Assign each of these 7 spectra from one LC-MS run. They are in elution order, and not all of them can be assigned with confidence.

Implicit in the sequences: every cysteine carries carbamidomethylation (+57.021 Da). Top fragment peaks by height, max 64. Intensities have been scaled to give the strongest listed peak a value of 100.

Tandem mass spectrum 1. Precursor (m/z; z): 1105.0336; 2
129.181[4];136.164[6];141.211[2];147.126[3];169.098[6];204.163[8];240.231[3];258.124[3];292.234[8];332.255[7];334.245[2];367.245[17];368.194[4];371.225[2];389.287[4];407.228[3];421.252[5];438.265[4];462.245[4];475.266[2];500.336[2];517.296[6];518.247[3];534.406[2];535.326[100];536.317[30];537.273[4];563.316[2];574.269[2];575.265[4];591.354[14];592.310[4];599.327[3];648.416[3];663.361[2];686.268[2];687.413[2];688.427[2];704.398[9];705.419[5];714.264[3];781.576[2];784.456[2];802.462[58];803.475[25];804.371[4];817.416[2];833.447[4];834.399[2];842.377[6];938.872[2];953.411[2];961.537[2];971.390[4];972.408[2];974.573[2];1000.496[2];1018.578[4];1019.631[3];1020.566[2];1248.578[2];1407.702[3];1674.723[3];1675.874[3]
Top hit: AVYQEIEKGGCGDPGIPAYGK [0.55]
Fragment assignments:
  802.462 y8
  1248.578 y13
  1000.496 b9-H2O

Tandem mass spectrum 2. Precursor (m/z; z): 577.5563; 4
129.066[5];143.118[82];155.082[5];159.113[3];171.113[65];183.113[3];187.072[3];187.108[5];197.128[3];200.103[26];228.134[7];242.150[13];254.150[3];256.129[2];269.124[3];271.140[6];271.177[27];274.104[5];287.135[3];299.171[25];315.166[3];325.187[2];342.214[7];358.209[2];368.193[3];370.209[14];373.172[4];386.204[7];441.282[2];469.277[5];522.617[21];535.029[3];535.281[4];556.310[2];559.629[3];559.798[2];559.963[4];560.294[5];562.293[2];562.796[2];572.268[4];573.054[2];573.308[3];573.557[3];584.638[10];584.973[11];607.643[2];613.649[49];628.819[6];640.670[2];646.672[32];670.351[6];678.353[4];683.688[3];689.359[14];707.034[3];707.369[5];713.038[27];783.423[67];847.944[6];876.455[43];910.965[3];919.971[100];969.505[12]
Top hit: AVAGAVSGEPLVHWCTQQLRK [0.99]
Fragment assignments:
  560.294 y8^2+
  628.819 y9^2+
  678.353 y10^2+
  783.423 y12^2+
  522.617 y12^3+
  847.944 y13^2+
  876.455 y14^2+
  584.638 y14^3+
  919.971 y15^2+
  613.649 y15^3+
  969.505 y16^2+
  646.672 y16^3+
  670.351 y17^3+
  689.359 y18^3+
  713.038 y19^3+
  535.029 y19^4+
  559.798 y20^4+
  171.113 b2
  242.150 b3
  299.171 b4
  370.209 b5
  469.277 b6
  556.310 b7
  910.965 y15-H2O^2+
  143.118 a2
  271.177 a4
  342.214 a5
  441.282 a6
  573.054 precursor-H2O^4+
  129.066 int(AG)
  159.113 int(VS-CO)
  187.072 int(GE)
  187.108 int(VS)
  200.103 int(AGA)
  228.134 int(VAG)
  274.104 int(SGE)
  315.166 int(GAVS)
  373.172 int(VSGE)
  535.281 y19^4+ 13C
  573.308 precursor-H2O^4+ 13C
  573.557 precursor-H2O^4+ 13C2
  584.973 y14^3+ 13C

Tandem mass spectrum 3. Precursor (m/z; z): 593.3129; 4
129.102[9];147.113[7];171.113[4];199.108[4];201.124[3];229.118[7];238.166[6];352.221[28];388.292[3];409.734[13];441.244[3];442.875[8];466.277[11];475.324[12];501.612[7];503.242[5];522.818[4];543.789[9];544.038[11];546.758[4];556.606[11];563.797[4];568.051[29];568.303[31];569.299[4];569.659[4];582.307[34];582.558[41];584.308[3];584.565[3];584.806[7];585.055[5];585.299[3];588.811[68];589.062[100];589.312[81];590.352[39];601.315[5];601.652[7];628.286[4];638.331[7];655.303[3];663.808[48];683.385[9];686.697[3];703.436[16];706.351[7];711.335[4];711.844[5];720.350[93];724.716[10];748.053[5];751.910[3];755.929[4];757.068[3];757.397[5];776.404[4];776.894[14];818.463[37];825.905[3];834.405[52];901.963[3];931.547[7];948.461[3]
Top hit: TPNKQPSDHSYALLDLDSLKK [0.99]
Fragment assignments:
  147.113 y1
  388.292 y3
  475.324 y4
  238.166 y4^2+
  590.352 y5
  703.436 y6
  352.221 y6^2+
  818.463 y7
  409.734 y7^2+
  931.547 y8
  466.277 y8^2+
  522.818 y9^2+
  683.385 y12^2+
  751.910 y13^2+
  501.612 y13^3+
  601.315 y16^3+
  686.697 y18^3+
  724.716 y19^3+
  543.789 y19^4+
  757.068 y20^3+
  568.051 y20^4+
  199.108 b2
  441.244 b4
  569.299 b5
  503.242 b9^2+
  546.758 b10^2+
  628.286 b11^2+
  663.808 b12^2+
  442.875 b12^3+
  720.350 b13^2+
  776.894 b14^2+
  834.405 b15^2+
  556.606 b15^3+
  948.461 b17^2+
  129.102 y1-H2O
  711.844 b13-NH3^2+
  171.113 a2
  588.811 precursor-H2O^4+
  589.062 precursor-NH3^4+
  201.124 int(SL)
  229.118 int(LD)
  544.038 y19^4+ 13C
  568.303 y20^4+ 13C
  589.312 precursor-NH3^4+ 13C
  601.652 y16^3+ 13C
  757.397 y20^3+ 13C

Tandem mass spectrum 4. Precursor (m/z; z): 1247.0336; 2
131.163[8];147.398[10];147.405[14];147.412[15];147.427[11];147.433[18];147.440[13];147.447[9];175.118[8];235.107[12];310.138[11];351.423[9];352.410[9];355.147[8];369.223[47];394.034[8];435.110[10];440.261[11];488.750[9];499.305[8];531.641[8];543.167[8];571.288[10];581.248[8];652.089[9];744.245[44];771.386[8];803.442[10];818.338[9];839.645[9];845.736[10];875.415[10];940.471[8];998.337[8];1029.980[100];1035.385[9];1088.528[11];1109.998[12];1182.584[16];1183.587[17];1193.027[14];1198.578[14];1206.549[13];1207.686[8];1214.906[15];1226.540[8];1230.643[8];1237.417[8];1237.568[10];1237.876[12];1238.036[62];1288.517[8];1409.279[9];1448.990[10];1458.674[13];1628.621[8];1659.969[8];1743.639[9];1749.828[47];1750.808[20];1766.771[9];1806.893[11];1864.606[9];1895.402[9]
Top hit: GGCCPPDGPHFESYEYSLAPPR [0.90]
Fragment assignments:
  175.118 y1
  369.223 y3
  440.261 y4
  803.442 y7
  1182.584 y10
  1458.674 y12
  1749.828 y15
  875.415 y15^2+
  1029.980 y18^2+
  1109.998 y19^2+
  435.110 b4
  744.245 b7
  1035.385 b10
  1238.036 precursor-H2O^2+
  310.138 int(PPD)
  1183.587 y10 13C

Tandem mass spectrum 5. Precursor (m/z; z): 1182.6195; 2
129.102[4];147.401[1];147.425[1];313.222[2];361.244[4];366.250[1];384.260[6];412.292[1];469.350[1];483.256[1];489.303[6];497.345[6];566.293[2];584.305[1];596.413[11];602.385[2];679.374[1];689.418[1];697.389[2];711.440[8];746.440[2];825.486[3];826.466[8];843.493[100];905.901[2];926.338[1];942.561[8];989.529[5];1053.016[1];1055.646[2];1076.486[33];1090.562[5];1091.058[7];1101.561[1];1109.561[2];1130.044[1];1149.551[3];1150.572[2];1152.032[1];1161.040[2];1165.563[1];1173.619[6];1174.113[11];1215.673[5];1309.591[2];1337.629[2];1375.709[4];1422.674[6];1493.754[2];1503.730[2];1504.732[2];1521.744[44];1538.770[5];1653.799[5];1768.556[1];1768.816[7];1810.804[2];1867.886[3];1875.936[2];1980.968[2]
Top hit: LAKALVDDYCCLVPGSIQTLK [0.99]
Fragment assignments:
  361.244 y3
  489.303 y4
  602.385 y5
  689.418 y6
  746.440 y7
  843.493 y8
  942.561 y9
  1055.646 y10
  1215.673 y11
  1375.709 y12
  1538.770 y13
  1653.799 y14
  1768.816 y15
  1867.886 y16
  1980.968 y17
  1090.562 y19^2+
  313.222 b3
  384.260 b4
  497.345 b5
  596.413 b6
  711.440 b7
  826.466 b8
  989.529 b9
  1149.551 b10
  1309.591 b11
  1422.674 b12
  1521.744 b13
  1875.936 b17
  1053.016 b19^2+
  1109.561 b20^2+
  129.102 y1-H2O
  825.486 y8-H2O
  366.250 b4-H2O
  1503.730 b13-H2O
  469.350 a5
  1493.754 a13
  1173.619 precursor-H2O^2+
  1174.113 precursor-NH3^2+
  412.292 int(KALV)
  483.256 int(PGSIQ)
  584.305 int(PGSIQT)
  1091.058 y19^2+ 13C
  1504.732 b13-H2O 13C

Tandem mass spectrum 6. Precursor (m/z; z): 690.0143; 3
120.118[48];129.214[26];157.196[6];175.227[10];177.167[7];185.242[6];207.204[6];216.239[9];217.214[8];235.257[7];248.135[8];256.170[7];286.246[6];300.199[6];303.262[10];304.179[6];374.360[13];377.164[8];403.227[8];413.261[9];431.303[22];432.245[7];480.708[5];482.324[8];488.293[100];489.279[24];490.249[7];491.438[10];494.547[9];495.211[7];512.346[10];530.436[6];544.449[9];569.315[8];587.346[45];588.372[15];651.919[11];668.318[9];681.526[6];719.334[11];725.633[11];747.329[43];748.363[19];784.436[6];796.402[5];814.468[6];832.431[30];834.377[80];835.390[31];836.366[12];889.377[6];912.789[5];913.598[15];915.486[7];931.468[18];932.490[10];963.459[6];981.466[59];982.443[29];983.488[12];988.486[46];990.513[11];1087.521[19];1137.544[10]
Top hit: GFSKPSDLVGVFSCVGGAGAR [0.90]
Fragment assignments:
  834.377 y9
  981.466 y10
  1137.544 y12
  932.490 y19^2+
  719.334 b7
  832.431 b8
  963.459 y10-H2O

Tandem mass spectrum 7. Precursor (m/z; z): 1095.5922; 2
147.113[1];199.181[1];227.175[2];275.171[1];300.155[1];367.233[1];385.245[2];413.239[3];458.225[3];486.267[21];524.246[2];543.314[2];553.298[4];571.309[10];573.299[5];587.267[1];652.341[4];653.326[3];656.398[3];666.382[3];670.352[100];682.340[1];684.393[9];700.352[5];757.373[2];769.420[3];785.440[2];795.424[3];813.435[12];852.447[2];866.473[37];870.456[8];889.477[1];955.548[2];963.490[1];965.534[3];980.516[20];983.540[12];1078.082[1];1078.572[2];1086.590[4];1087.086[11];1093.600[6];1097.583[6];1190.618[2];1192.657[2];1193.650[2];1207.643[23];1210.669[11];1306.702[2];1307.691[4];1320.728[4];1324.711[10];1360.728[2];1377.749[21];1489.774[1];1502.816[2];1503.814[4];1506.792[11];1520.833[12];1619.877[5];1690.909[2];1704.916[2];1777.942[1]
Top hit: LLGESALEGINLNPVPSPNQK [0.99]
Fragment assignments:
  147.113 y1
  275.171 y2
  486.267 y4
  573.299 y5
  670.352 y6
  769.420 y7
  866.473 y8
  980.516 y9
  1093.600 y10
  1207.643 y11
  1320.728 y12
  1377.749 y13
  1506.792 y14
  1619.877 y15
  1690.909 y16
  1777.942 y17
  889.477 y17^2+
  227.175 b2
  413.239 b4
  571.309 b6
  684.393 b7
  813.435 b8
  870.456 b9
  983.540 b10
  1097.583 b11
  1210.669 b12
  1324.711 b13
  1520.833 b15
  1704.916 b17
  652.341 y6-H2O
  653.326 y6-NH3
  963.490 y9-NH3
  1190.618 y11-NH3
  1360.728 y13-NH3
  1489.774 y14-NH3
  553.298 b6-H2O
  666.382 b7-H2O
  795.424 b8-H2O
  852.447 b9-H2O
  965.534 b10-H2O
  1192.657 b12-H2O
  1193.650 b12-NH3
  1306.702 b13-H2O
  1307.691 b13-NH3
  1502.816 b15-H2O
  1503.814 b15-NH3
  199.181 a2
  385.245 a4
  543.314 a6
  656.398 a7
  785.440 a8
  955.548 a10
  1086.590 precursor-H2O^2+
  1087.086 precursor-NH3^2+
  300.155 int(LGE)
  524.246 int(PSPNQ)

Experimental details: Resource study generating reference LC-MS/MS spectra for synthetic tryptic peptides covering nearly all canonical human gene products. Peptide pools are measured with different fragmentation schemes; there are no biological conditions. The sample: run type: standard. The experiment used HCD for fragmentation. Source: synthetic peptides.